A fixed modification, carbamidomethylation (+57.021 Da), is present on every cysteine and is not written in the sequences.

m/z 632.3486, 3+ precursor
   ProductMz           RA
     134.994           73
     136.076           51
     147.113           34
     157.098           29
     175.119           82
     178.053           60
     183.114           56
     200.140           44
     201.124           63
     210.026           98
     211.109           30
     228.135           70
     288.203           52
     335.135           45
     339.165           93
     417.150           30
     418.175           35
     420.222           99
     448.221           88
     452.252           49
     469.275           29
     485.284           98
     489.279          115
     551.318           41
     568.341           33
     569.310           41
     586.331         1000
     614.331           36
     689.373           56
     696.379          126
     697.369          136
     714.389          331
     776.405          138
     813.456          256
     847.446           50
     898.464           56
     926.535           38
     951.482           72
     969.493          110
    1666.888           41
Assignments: -
Interpretation: not identified

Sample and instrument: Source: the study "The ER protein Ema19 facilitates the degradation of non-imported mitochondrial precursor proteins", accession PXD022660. The study covers Chlamydomonas reinhardtii and Saccharomyces cerevisiae. Proteolysis was carried out with trypsin. Recorded on Q Exactive HF. Fragment m/z values are singly charged equivalents where a charge could be assigned, and as recorded otherwise.